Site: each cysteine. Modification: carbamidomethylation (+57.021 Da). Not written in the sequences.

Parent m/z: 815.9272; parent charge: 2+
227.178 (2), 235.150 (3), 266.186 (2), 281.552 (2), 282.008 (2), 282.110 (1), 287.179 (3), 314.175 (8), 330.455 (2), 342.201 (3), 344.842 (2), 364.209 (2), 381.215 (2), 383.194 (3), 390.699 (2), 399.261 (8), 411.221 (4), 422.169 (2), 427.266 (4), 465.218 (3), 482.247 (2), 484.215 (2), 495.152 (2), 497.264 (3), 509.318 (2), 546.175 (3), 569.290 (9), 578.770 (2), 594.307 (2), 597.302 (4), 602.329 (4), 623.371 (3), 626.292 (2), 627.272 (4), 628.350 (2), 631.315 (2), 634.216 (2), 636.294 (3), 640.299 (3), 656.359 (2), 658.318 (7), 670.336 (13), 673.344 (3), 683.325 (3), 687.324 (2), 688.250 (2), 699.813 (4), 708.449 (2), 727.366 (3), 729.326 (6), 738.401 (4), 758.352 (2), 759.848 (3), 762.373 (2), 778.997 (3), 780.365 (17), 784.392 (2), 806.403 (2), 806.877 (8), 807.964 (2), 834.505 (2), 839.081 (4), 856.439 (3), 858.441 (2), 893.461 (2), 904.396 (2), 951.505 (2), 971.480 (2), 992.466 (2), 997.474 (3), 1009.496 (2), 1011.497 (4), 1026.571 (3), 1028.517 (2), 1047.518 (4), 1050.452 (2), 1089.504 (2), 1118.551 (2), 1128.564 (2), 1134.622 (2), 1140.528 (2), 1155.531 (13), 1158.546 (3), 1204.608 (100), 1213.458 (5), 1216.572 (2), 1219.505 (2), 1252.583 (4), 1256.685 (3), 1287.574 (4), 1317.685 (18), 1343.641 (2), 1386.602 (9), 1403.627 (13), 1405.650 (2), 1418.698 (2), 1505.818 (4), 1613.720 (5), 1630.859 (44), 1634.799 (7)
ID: VDVIPVN[Deamidated]LPGEHGQR
Match probability: 0.98
Molecular formula: C71H115N21O23; Intensity explained: 42%; Backbone bonds with an ion: 8 of 14; Source protein: Fibronectin (FN1, P02751); Position in protein: 939-953; Taxon: Homo sapiens; Observed mass: 1629.840 Da; Stretches of unproven order: V1-V3, P5-V6, H12-R15
What each peak is:
  314.175 b3
  383.194 internal-N[Deamidated]LPG
  497.264 y4
  623.371 b6
  626.292 y5
  683.325 y6
  738.401 b7
  762.373 y7-18
  780.365 y7
  893.461 y8
  1134.622 b11
  1204.608 y11
  1317.685 y12
  1630.859 p

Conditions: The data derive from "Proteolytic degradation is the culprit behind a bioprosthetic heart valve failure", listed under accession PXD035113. Taxonomy: Homo sapiens. The peptides result from digestion with trypsin. The mass spectrometer was maXis.